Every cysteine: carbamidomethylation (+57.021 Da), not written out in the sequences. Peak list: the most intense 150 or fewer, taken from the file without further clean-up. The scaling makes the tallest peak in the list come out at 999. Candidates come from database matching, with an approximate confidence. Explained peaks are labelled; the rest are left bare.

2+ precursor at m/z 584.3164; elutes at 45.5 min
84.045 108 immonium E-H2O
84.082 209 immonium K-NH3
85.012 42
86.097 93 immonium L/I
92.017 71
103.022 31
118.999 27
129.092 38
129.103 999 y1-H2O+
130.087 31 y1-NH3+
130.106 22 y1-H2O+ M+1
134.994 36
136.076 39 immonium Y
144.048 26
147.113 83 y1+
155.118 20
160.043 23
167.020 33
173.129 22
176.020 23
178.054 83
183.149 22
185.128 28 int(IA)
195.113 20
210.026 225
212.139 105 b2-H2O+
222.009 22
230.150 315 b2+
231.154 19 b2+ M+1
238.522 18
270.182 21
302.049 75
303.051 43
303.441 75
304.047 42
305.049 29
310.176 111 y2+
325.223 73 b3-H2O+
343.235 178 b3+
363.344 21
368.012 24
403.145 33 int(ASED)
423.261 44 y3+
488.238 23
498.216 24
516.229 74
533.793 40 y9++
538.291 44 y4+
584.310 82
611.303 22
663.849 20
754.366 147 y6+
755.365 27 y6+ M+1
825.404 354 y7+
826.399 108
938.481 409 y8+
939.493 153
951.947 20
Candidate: TKIASEDLYK
Posterior probability: 0.99
Modified residues: none
Precursor error: -0.0 ppm
Cleavages seen: 8 of 9
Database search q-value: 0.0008
Protein match: Ribosome production factor 2 homolog (Dvir\GJ22542, B4M0W7)
Species: Drosophila virilis
Measured neutral mass: 1166.618 Da
Residues the ladder does not order: S5-E6

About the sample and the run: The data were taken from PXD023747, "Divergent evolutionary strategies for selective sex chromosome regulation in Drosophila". Taxonomy: Drosophila virilis. FLAG pull-down; on-bead trypsin digestion, reduction, alkylation, desalting; Ultimate 3000 nanoLC, 15 cm ReproSil C18-AQ column, 50-min acetonitrile gradient; Q Exactive HF, data-dependent top-10 acquisition, label-free. Sample details: treatment: FLAG pull-down of MSL2vir-FLAG; extract: anti-FLAG affinity purification, on-bead tryptic digest. Protease used: trypsin. Mass spectrometer Q Exactive HF, fragmentation HCD.